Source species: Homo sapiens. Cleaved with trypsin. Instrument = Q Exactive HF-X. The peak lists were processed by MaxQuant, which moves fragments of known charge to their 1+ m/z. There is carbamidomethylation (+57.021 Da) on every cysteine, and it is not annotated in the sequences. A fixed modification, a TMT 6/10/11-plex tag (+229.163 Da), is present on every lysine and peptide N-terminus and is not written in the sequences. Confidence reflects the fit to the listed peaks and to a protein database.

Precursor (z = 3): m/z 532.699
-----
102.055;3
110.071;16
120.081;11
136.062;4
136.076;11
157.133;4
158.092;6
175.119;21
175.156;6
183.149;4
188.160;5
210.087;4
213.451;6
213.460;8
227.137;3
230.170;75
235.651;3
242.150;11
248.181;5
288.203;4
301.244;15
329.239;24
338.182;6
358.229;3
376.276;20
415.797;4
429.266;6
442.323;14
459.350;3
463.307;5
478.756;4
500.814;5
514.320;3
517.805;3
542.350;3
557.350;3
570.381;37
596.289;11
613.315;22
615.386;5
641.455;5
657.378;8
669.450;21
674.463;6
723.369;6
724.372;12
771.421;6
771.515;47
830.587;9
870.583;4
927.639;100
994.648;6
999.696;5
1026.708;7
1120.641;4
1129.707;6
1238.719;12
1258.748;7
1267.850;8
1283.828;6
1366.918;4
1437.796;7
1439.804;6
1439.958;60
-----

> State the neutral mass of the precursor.
Taking the proton mass 1.00728 off the m/z and then multiplying by 3 gives 1595.075 Da.

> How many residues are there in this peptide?
Residues: 8.

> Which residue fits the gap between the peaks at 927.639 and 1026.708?
Gap of 99.069 observed, consistent with residue mass 99.068 for valine (V).

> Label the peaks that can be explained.
  376.276 y_1
  830.587 y_3
  415.797 y_3 2+
  927.639 y_4
  1026.708 y_5
  1267.850 y_7
  329.239 b_1
  442.323 b_2
  570.381 b_3
  669.450 b_4
  301.244 a_1
  641.455 a_4
  230.170 cleaved tag

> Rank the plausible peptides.
VIQVPPKK, confident, 99%